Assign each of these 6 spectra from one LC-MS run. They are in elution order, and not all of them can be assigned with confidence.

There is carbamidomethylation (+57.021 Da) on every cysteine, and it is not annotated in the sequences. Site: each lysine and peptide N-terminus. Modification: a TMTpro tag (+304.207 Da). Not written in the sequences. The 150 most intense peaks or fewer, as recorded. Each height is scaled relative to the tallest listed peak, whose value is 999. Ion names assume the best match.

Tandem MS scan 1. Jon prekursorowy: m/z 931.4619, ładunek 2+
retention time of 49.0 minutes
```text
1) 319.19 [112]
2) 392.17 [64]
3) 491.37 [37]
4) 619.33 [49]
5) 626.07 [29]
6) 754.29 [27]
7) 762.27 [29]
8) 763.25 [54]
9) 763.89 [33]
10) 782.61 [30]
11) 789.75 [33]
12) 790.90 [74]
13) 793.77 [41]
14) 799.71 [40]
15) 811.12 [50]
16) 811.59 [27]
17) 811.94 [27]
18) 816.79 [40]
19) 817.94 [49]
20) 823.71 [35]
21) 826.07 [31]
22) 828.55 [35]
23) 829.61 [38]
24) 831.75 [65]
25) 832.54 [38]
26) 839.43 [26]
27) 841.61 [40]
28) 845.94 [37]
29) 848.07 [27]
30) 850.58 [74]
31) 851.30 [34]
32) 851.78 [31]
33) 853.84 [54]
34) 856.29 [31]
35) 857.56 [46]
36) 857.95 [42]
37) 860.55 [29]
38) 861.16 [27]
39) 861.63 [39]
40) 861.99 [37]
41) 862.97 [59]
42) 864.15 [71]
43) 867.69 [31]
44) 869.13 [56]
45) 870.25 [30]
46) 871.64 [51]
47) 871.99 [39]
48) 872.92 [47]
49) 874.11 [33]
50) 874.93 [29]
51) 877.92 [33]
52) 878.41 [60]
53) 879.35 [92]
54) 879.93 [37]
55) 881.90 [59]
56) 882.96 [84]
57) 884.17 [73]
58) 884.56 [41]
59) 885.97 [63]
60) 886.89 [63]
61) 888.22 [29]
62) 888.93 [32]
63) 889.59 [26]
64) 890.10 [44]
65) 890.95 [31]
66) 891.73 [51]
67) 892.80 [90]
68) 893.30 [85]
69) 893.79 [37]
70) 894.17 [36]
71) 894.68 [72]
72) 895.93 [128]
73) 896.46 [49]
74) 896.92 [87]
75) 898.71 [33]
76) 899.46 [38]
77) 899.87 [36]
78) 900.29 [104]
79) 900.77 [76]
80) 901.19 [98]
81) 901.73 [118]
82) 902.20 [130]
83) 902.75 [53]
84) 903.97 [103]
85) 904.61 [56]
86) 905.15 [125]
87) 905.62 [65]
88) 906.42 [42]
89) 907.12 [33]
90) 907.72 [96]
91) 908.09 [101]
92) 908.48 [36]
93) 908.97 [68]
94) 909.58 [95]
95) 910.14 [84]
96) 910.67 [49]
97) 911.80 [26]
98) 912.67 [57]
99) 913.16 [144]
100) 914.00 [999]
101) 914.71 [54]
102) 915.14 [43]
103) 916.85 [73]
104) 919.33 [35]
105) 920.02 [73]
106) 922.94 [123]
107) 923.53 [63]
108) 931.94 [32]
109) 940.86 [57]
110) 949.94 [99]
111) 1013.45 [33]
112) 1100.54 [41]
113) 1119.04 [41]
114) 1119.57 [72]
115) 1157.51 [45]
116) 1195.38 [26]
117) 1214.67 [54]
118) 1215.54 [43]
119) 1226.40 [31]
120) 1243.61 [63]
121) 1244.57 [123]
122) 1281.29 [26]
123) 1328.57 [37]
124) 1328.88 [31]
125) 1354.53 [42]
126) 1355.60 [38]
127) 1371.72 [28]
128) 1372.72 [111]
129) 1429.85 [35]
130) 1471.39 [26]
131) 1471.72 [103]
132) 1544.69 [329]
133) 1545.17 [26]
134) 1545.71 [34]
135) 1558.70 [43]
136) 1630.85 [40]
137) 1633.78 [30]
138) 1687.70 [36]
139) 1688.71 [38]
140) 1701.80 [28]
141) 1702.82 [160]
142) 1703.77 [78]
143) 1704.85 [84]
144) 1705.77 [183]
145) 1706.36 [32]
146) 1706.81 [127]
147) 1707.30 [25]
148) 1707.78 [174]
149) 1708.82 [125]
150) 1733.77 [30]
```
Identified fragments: 319.19 y3 +SGR | 1243.61 y12 | 1371.72 y13 +Q | 392.17 b1 +S | 491.37 b2 +V | 619.33 b3 +Q | 850.58 b6 +SGS | 1100.54 b8 +SY | 1214.67 b9 +N | 1630.85 b13 | 1687.70 b14 +G | 909.58 a7 | 1215.54 b9 M+1 | 1688.71 b14 M+1
Possible sequences:
* SVQSGSSYNLTDSGR, probability 65%

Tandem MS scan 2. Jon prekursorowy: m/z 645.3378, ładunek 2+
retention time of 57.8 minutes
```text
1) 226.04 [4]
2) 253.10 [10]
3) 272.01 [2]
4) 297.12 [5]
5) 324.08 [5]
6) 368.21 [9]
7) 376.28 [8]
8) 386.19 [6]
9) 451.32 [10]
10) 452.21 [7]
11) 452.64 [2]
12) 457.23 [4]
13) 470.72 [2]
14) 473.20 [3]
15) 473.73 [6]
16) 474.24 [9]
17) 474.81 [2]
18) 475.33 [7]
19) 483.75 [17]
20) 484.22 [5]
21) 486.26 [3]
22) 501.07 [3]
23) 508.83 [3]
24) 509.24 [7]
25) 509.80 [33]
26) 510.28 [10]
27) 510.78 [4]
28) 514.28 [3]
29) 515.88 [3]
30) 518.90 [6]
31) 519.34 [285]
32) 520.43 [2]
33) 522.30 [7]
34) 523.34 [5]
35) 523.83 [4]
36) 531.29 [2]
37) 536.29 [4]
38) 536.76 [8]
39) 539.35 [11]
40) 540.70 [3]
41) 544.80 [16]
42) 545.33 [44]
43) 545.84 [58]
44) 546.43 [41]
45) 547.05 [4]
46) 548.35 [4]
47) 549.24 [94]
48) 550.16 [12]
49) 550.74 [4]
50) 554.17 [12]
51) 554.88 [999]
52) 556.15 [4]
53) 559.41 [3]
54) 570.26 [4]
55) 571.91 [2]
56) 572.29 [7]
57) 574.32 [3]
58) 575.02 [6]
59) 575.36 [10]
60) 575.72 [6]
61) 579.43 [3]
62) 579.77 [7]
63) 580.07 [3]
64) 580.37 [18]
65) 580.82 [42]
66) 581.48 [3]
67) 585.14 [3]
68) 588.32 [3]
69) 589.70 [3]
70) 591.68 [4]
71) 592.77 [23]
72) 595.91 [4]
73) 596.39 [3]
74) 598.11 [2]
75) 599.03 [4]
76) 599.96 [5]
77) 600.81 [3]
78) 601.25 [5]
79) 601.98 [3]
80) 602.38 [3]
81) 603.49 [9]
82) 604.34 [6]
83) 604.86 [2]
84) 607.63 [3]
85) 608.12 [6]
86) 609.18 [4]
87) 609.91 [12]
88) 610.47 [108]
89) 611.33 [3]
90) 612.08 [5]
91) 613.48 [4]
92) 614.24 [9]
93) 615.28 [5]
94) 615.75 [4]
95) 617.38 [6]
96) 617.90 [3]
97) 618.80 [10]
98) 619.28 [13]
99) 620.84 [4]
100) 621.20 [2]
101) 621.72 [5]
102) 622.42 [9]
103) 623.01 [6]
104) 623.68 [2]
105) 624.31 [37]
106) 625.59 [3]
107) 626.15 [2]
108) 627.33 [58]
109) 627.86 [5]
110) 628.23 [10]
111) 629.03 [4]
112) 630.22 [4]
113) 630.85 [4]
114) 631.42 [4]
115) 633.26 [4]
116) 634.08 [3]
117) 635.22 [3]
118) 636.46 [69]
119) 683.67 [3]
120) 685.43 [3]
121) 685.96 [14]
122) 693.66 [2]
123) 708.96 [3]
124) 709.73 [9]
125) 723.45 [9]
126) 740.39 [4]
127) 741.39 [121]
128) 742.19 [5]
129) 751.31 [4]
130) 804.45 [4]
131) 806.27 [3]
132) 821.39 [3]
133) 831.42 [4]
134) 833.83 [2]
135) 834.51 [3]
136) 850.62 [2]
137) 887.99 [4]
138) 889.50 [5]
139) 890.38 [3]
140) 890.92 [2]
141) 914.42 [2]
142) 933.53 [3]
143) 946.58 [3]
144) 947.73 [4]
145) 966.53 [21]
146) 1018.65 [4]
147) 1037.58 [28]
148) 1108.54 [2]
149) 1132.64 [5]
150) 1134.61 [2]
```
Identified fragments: 549.24 y5 | 741.39 b4 | 966.53 b6 +PQ | 1037.58 b7 +A | 636.46 p-H2O^2 | 550.16 y5 M+1
Possible sequences:
* AYTTPQAAY, probability 85%
Stretches of unproven order: A1-T4, P5-Q6, A8-Y9

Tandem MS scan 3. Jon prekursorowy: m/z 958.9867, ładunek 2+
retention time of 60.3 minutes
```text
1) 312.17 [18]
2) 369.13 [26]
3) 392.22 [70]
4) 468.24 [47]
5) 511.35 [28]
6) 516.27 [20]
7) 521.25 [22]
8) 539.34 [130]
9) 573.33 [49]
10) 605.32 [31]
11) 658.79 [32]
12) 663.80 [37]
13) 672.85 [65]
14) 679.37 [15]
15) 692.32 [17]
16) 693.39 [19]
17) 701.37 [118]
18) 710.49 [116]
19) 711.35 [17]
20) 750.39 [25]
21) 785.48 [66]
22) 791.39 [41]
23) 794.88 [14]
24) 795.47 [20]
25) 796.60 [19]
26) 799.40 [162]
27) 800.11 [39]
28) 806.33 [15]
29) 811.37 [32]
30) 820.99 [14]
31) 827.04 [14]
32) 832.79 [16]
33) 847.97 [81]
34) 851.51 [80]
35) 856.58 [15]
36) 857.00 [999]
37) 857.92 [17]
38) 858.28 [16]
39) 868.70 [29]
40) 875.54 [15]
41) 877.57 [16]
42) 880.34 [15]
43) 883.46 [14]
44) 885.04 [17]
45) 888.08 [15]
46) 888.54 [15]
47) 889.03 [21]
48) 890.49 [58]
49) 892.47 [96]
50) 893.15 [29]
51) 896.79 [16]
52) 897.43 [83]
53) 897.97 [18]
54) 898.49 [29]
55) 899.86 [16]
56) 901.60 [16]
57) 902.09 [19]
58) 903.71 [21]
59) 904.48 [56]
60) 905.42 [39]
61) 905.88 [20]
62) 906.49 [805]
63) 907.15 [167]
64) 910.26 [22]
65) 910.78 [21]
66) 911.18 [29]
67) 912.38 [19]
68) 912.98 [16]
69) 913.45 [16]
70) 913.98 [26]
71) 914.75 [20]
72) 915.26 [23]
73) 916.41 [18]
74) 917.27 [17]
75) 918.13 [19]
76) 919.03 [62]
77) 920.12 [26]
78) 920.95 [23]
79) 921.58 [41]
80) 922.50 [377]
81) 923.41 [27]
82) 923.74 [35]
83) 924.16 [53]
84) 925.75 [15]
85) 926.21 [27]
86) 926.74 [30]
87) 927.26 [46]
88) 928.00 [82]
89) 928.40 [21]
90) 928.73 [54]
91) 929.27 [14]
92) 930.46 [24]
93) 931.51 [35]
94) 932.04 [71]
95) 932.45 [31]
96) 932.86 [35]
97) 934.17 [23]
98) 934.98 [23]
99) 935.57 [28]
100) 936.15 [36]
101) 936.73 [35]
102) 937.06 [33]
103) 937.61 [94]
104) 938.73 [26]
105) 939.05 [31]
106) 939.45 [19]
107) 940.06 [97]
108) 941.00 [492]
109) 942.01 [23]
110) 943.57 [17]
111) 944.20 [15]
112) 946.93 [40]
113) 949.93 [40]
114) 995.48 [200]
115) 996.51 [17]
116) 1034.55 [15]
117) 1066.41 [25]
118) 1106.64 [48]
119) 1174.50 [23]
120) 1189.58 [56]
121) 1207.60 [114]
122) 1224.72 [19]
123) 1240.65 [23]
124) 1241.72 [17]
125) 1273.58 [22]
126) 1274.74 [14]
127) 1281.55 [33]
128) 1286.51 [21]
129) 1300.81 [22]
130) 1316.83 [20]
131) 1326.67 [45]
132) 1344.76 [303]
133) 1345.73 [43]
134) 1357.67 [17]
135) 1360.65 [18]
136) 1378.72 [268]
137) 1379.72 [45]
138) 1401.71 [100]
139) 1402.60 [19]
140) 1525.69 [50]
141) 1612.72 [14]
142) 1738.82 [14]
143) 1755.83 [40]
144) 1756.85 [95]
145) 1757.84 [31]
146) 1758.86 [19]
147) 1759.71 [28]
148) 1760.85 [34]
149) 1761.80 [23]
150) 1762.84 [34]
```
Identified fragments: 573.33 y6 | 710.49 y7 +H | 811.37 y8 +T | 995.48 y10 +PS | 1281.55 y14 | 1378.72 y15 +P | 1525.69 y16 +F | 392.22 b1 +S | 539.34 b2 +F | 750.39 b5 +PGG | 851.51 b6 +T | 922.50 b7 +A | 1106.64 b9 +PS | 1207.60 b10 +T | 1344.76 b11 +H | 1401.71 b12 +G | 701.37 b12^2 | 799.40 b14^2 +PV | 857.00 b15^2 +D | 906.49 b16^2 +V | 521.25 b2-H2O | 904.48 b7-H2O | 1189.58 b10-H2O | 1326.67 b11-H2O | 847.97 b15-H2O^2 | 897.43 b16-H2O^2 | 511.35 a2 | 711.35 y7 M+1 | 905.42 b7-H2O M+1 | 923.41 b7 M+1 | 996.51 y10 M+1 | 1345.73 b11 M+1 | 1379.72 y15 M+1 | 1402.60 b12 M+1
Possible sequences:
* SFPGGTAPSTHGPVDVS, probability 99%
Stretches of unproven order: P8-S9, P13-V14

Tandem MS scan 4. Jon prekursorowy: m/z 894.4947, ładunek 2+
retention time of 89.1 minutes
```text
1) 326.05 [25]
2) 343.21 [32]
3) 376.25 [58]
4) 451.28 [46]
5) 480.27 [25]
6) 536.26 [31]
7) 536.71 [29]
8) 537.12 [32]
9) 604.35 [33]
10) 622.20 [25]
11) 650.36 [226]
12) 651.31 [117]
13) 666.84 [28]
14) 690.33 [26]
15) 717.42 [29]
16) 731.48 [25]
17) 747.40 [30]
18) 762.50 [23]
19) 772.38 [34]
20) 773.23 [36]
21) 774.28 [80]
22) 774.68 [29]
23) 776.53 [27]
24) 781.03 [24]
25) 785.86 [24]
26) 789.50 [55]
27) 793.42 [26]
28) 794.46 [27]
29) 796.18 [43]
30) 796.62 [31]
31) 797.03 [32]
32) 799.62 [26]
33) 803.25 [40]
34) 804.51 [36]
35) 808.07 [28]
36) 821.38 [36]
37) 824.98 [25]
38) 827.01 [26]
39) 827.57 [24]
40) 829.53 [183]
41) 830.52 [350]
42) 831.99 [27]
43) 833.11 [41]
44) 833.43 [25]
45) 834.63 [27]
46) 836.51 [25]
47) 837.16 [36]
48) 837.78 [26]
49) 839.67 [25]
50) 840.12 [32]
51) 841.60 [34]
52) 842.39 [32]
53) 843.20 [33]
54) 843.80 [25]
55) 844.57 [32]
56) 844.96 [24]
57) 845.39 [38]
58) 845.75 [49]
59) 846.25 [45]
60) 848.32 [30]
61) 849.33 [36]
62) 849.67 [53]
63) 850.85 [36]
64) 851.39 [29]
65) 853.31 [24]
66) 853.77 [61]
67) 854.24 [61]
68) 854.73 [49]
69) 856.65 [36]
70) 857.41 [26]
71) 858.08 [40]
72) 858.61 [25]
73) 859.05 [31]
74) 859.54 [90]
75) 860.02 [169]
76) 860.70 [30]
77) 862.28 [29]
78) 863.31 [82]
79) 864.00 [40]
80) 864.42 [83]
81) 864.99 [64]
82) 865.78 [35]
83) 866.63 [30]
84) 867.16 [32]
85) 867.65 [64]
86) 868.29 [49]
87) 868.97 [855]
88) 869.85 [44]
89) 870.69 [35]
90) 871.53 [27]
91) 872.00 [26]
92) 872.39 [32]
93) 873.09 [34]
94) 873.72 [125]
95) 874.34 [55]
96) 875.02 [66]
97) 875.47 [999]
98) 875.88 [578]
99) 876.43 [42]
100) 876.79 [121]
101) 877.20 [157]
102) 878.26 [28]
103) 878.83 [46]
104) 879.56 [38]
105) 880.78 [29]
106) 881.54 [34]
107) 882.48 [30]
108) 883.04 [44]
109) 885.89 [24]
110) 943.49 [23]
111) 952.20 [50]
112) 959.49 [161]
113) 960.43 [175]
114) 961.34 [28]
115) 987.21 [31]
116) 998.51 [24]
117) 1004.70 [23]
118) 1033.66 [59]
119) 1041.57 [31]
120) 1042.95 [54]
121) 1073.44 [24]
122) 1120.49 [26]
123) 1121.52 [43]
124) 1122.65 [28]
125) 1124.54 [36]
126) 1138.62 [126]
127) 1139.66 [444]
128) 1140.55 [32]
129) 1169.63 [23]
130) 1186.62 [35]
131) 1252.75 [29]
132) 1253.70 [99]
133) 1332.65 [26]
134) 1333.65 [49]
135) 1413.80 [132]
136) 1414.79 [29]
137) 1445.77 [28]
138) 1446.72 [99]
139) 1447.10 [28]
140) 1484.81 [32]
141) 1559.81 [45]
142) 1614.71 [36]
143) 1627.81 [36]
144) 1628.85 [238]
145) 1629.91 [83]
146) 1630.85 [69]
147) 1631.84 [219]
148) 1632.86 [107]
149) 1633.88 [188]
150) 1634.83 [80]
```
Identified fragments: 343.21 y3 +PAR | 829.53 y7 | 1041.57 y9 +PD | 1138.62 y10 +P | 1252.75 y11 +N | 376.25 b1 +A | 536.26 b2 +C | 650.36 b3 +N | 747.40 b4 +P | 844.57 b5 +P | 959.49 b6 +D | 1332.65 b9 +LLF | 1445.77 b10 +L | 651.31 b3 M+1
Possible sequences:
* ACNPPDLLFLPAR, probability 35%

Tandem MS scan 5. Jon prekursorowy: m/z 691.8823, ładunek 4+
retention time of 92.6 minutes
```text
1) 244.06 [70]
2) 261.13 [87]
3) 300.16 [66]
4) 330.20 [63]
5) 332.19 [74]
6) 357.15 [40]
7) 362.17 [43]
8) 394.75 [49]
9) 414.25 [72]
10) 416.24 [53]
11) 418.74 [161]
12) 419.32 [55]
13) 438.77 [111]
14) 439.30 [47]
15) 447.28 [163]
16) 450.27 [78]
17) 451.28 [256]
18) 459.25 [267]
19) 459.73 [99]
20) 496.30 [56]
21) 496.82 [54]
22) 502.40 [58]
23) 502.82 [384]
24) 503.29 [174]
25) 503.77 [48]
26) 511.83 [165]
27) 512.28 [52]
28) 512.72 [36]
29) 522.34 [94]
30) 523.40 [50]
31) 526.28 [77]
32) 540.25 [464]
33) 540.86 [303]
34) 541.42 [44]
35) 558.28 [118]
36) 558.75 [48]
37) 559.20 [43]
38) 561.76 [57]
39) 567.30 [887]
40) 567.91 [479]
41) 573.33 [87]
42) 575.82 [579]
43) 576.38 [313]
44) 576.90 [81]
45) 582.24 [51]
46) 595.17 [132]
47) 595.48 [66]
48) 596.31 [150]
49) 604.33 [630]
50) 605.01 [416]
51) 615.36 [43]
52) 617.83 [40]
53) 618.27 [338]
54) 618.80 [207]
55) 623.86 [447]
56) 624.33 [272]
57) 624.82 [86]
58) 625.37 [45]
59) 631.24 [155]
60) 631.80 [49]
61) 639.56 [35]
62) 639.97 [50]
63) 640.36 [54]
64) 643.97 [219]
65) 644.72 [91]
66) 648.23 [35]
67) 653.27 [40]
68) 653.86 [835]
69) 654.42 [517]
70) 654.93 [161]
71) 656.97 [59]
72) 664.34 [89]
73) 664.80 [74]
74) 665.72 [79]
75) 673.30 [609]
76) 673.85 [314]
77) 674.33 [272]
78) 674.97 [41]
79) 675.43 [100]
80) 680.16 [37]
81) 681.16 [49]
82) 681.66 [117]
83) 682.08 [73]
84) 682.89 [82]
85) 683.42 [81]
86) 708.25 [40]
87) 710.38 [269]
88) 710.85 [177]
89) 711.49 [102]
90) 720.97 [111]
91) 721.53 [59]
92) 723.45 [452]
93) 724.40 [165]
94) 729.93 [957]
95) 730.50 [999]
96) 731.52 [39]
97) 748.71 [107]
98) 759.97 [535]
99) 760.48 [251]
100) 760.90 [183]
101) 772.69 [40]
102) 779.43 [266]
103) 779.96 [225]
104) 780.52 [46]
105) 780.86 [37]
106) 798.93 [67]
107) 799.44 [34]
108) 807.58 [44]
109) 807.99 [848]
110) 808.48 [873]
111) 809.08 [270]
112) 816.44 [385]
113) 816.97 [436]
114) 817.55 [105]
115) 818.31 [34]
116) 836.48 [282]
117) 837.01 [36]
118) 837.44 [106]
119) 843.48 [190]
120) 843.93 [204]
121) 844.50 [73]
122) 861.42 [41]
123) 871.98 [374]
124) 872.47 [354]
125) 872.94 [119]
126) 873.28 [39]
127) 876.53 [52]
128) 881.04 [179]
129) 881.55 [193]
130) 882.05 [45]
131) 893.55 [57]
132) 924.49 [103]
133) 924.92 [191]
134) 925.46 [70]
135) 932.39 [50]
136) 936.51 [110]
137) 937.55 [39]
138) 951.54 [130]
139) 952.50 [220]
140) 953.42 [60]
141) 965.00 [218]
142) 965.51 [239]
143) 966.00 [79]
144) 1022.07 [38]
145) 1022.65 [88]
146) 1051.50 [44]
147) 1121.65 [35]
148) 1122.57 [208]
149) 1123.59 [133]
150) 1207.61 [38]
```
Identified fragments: 451.28 y1 +K | 522.34 y2 +A | 567.30 y7^2 | 623.86 y8^2 +L | 729.93 y10^2 +IV | 779.43 y11^2 +V | 807.99 y12^2 +G | 843.93 y13^2 +A | 871.98 y14^2 +G | 936.51 y15^2 +E | 965.51 y16^2 +G | 643.97 y16^3 | 681.66 y17^3 +L | 624.33 b3 +N[Deamidated]GF | 723.45 b4 +V | 836.48 b5 +L | 893.55 b6 +G | 1022.65 b7 +E | 1207.61 b10 +GAG | 604.33 b10^2 | 653.86 b11^2 +V | 710.38 b12^2 +I | 759.97 b13^2 +V | 816.97 b14^2 +L | 881.04 b15^2 +E | 924.49 b16^2 +S | 596.31 a3 | 459.25 b2-H2O or y5^2 | 1122.57 b19^2 or a9 | 724.40 b4 M+1
Possible sequences:
* N[Deamidated]GFVLGEGAGVIVLESEEHAK, probability 95%
Stretches of unproven order: N1-F3, E17-H19

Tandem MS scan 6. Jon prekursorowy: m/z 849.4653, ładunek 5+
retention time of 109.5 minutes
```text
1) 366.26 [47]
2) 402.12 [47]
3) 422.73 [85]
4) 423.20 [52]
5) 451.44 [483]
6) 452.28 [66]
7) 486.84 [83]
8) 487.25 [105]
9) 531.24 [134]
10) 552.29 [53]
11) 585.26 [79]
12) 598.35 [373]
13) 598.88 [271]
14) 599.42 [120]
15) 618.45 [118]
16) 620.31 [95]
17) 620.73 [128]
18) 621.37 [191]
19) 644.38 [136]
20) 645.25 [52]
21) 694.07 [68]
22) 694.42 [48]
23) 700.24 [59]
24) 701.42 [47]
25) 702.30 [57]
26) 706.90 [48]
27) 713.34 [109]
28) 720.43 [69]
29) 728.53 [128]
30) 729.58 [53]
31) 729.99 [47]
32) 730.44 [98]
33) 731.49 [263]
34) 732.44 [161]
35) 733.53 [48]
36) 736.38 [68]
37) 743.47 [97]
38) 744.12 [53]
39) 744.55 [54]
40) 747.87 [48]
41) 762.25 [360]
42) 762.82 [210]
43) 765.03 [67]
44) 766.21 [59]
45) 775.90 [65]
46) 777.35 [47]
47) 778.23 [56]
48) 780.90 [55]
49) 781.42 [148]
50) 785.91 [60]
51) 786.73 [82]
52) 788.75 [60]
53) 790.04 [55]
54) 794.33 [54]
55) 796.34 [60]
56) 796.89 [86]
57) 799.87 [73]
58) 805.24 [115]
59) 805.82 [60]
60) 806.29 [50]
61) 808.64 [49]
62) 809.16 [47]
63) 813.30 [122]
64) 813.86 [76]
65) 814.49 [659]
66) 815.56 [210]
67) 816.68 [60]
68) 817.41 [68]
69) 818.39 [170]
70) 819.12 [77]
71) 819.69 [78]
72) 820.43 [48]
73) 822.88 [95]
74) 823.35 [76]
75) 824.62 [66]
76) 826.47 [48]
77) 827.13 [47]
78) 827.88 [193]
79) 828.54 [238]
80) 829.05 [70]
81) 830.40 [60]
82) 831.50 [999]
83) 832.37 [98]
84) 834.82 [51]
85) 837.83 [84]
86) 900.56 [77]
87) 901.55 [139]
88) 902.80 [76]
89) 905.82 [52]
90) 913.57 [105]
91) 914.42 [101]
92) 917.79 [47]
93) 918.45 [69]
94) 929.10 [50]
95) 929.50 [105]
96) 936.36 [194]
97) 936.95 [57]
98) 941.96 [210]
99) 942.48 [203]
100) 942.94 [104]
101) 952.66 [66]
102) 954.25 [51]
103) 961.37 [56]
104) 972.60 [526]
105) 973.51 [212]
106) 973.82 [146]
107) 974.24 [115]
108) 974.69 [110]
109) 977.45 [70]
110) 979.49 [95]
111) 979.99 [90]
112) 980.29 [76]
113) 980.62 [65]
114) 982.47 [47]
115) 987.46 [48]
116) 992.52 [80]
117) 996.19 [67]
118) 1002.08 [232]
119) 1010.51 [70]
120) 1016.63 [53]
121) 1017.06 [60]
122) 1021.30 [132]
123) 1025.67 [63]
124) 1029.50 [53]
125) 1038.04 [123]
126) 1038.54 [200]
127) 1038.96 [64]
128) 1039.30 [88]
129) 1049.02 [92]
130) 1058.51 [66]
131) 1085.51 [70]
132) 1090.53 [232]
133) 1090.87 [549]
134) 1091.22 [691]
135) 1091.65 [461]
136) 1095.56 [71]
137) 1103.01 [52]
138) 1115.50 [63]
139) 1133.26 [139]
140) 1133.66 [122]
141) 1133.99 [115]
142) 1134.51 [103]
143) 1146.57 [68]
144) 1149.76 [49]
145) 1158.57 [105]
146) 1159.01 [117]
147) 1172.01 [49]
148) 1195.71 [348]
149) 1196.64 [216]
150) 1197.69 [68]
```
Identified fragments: 531.24 y4 | 644.38 y5 +I | 743.47 y6 +V | 814.49 y7 +A | 913.57 y8 +V | 1195.71 y11 +PGQ | 598.35 y11^2 | 762.25 y22^3 | 1090.87 y32^3 | 618.45 b3 +LAE | 731.49 b4 +L | 901.55 b6 +LG | 451.44 b6^2 | 972.60 b7 +A | 645.25 y5 M+1 | 732.44 b4 M+1 | 815.56 y7 M+1 | 973.51 b7 M+1 | 1196.64 y11 M+1
Possible sequences:
* LAELLGAPVAFAQDTVGPAAHEAVDGLQPGQVAVIENLR picked at isotope +2, probability 90%
Stretches of unproven order: L1-E3, L5-G6, P8-G17, P18-Q28, P29-Q31, E36-R39

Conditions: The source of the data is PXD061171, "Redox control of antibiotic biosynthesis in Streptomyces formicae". organism=Streptomyces formicae. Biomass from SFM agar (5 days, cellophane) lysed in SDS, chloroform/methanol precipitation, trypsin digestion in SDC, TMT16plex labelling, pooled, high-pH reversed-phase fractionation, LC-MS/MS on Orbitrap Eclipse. Conditions of this sample: material: whole-cell biomass; medium: SFM agar; time: 5 days growth. Protein cleavage by trypsin. Instrument used: Orbitrap Eclipse. Fragmentation used: CID. The fragment scans are low resolution (about ±0.5 m/z).